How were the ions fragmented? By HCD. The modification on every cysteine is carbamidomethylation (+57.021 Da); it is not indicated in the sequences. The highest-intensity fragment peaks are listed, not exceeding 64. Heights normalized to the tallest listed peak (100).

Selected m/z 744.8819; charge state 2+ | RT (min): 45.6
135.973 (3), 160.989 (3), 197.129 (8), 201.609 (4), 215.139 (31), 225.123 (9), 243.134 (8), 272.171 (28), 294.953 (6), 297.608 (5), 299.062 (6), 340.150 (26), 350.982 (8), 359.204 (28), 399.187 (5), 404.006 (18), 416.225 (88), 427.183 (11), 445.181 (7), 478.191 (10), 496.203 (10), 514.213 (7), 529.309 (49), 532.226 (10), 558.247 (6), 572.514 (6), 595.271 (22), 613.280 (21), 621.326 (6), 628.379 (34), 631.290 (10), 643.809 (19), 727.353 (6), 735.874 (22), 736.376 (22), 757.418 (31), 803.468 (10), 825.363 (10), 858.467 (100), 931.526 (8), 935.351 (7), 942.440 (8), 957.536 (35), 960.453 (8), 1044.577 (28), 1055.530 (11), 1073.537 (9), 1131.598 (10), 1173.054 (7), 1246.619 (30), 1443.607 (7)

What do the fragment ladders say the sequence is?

Since the precursor at m/z 744.8819 has charge 2+, its neutral mass is 1487.749 Da.

Stepping through the y ions from the C-terminus, beginning from water plus a proton (19.018):
y2 272.171: +253.153 = maybe P + R; order not shown
y3 359.204: +87.033 = S
y4 416.225: +57.021 = G
y5 529.309: +113.084 = L/I
y6 628.379: +99.070 = V
y7 757.418: +129.039 = E
y8 858.467: +101.049 = T
y9 957.536: +99.069 = V
y10 1044.577: +87.041 = S
y11 1131.598: +87.021 = S
y12 1246.619: +115.021 = D
The gap from the last y ion to the whole peptide (MH+) is 242.14, which corresponds to maybe E + L/I, or K + N; order not shown

Take a proton (1.007) as the start and read the b series from the N-terminus:
b2 243.134: +242.127 = maybe E + L/I, or K + N; order not shown
b? 532.226: +289.092 = maybe C(+57.02) + E; order not shown
b? 631.290: +99.064 = V
b? 960.453: +329.163 = residues left unassigned
b? 1073.537: +113.084 = L/I

Combined: [242.127]DSSVTEVLGS[253.153]. These steps give only the mass of each gap. Any L could be I.

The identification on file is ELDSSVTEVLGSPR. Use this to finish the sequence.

EL weighs 242.127, for the gap of 242.127.
PR weighs 253.154, for the gap of 253.153.
Peptide mass: 1487.747 Da (calculated).

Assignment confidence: 99%
Peaks accounted for: a2+ (215.139) | b2-H2O+ (225.123) | b2+ (243.134) | y2+ (272.171) | b3-H2O+ (340.150) | y3+ (359.204) | y4+ (416.225) | b4-H2O+ (427.183) | b5-H2O+ (514.213) | y5+ (529.309) | b5+ (532.226) | b6-H2O+ (613.280) | y6+ (628.379) | b6+ (631.290) | p-H2O++ (735.874) | p-H2O++ isotope (736.376) | y7+ (757.418) | y8+ (858.467) | b9-H2O+ (942.440) | y9+ (957.536) | b9+ (960.453) | y10+ (1044.577) | b10-H2O+ (1055.530) | b10+ (1073.537) | y11+ (1131.598) | y12+ (1246.619)